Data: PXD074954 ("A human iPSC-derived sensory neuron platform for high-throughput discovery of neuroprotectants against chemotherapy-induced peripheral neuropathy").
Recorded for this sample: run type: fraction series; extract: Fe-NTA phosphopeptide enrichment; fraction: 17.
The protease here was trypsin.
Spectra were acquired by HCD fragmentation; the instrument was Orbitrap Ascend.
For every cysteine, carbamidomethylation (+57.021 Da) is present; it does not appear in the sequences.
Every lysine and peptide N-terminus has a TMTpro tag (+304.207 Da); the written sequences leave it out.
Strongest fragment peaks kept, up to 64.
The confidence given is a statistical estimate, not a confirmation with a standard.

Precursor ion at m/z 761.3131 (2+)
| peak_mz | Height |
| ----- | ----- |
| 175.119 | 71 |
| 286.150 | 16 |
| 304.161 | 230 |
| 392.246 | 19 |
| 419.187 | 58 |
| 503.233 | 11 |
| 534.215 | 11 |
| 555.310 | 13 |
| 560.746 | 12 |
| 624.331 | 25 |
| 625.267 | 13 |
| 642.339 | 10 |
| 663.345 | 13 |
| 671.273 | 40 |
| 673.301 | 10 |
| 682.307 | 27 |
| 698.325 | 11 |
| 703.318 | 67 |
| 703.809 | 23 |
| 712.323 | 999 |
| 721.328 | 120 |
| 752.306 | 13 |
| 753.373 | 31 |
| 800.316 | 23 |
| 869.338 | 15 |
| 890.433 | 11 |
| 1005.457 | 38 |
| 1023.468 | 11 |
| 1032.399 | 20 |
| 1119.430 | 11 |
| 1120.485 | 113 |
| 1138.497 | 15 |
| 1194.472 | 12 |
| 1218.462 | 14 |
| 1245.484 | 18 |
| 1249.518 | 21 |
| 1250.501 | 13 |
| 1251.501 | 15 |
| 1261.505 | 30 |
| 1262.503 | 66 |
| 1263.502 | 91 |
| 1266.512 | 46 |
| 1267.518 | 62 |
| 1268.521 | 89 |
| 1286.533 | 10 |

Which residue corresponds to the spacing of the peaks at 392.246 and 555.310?
The gap is 163.064, which matches tyrosine (Y), residue mass 163.063.

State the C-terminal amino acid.
It is arginine (R).

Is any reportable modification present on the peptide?
Yes, record phosphorylation on S3.

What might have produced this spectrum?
{"SYS[Phospho]EHDDER": "99%"}

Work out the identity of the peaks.
175.12 y1 | 304.16 y2 | 419.19 y3 | 534.22 y4 | 671.27 y5 | 800.32 y6 | 392.25 b1 | 555.31 b2 | 1218.46 b7 | 286.15 y2-H2O | 869.34 y7-H3PO4 | 1032.40 y8-H3PO4 | 624.33 b3-H3PO4 | 753.37 b4-H3PO4 | 890.43 b5-H3PO4 | 1005.46 b6-H3PO4 | 503.23 b6-H3PO4^2+ | 1120.49 b7-H3PO4 | 560.75 b7-H3PO4^2+ | 1249.52 b8-H3PO4 | 625.27 b8-H3PO4^2+ | 712.32 p-H3PO4^2+ | 752.31 p-H2O^2+

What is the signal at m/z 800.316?
m/z 800.316 is due to y6, that is, the last 6 residues (EHDDER), charge 1+.

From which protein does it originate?
Nuclear RNA export factor 1 (NXF1, Q9UBU9), residues 7 to 15.

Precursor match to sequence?
The calculated m/z is 761.3125, so the error is +0.7 ppm.

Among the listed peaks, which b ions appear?
b1, b2 and b7.